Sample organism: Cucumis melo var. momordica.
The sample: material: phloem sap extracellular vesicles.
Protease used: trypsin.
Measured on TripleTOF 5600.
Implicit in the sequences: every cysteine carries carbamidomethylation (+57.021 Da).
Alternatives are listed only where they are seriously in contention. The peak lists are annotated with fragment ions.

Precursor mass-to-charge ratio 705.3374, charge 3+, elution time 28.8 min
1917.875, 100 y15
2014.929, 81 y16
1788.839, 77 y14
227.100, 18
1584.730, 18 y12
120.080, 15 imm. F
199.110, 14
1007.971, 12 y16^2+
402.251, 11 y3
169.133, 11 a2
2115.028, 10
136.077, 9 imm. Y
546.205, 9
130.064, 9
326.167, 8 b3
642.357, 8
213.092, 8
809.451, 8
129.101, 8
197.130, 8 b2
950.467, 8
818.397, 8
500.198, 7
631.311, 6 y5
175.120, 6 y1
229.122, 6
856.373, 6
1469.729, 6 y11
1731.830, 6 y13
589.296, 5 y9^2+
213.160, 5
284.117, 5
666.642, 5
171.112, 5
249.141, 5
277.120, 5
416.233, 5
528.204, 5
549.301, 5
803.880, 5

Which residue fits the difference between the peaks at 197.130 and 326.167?
The distance between the peaks is 129.037, which fits the residue mass of glutamate (E), 129.043.

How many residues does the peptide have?
A total of 17 residues.

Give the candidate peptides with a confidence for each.
- VPEGFDYELYNRNDINR: very high, 99%

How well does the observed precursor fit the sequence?
Taking 705.3361 as the calculated m/z, the error equals +1.8 ppm.

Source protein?
Alpha-1,4-glucan-protein synthase (E6C27_scaffold1202G00370, A0A5A7TQ53), residues 55 to 71 (not unique: other genes encoding it, 3).